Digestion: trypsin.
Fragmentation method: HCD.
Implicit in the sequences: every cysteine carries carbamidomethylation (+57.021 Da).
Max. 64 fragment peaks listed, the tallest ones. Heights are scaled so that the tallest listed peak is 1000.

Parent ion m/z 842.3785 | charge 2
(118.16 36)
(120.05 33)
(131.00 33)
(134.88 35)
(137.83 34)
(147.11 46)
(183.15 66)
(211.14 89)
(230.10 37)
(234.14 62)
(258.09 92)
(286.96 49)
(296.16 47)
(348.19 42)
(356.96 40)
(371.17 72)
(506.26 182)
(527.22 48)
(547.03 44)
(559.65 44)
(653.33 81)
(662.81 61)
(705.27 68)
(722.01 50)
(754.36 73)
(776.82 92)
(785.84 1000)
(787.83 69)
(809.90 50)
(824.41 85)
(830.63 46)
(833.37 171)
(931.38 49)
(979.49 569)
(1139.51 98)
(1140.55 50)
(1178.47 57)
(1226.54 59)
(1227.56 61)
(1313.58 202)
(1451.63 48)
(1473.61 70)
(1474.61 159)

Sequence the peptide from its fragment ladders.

A precursor at m/z 842.3785 with charge 2+ means a neutral mass of 1682.742 Da.

y series, read from the C-terminus, starting from water plus a proton (19.018):
y1 147.11: +128.09 = K
y2 234.14: +87.03 = S
y3 348.19: +114.05 = N
y5 506.26: +158.07 = a gap that fits A + S, or G + T (order open)
y6 653.33: +147.07 = F
y7 754.36: +101.03 = T
y9 979.49: +225.13 = a gap that fits K + P, or P + Q (order open)
y10 1139.51: +160.02 = C(+57.02)
y11 1226.54: +87.03 = S
y12 1313.58: +87.04 = S
y13 1473.61: +160.03 = C(+57.02)
MH+ exceeds the last y ion by 210.14, corresponding to a gap that fits L/I + P (order open)

b ladder, read from the N-terminal end, beginning with a proton (1.007):
b2 211.14: +210.13 = a gap that fits L/I + P (order open)
b3 371.17: +160.03 = C(+57.02)
b? 705.27: +334.10 = a gap, left open

Partial sequence: [gap 210.13]CSSC[gap 225.13]TF[gap 158.07]NSK.

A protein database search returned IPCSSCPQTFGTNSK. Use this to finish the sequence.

- IP: calculated 210.137, observed 210.13
- PQ: calculated 225.111, observed 225.13
- GT: calculated 158.069, observed 158.07
Its calculated mass is 1682.739 Da, and the precursor gives 1682.742.

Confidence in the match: 0.99
Assigned peaks: 147.11 (y1); 183.15 (a2); 211.14 (b2); 230.10 (PC-CO internal); 234.14 (y2); 258.09 (PC internal); 348.19 (y3); 371.17 (b3); 506.26 (y5); 527.22 (b5-H2O); 653.33 (y6); 705.27 (b6); 754.36 (y7); 785.84 (y14²⁺); 833.37 (parent-H2O²⁺); 979.49 (y9); 1139.51 (y10); 1226.54 (y11); 1313.58 (y12); 1473.61 (y13)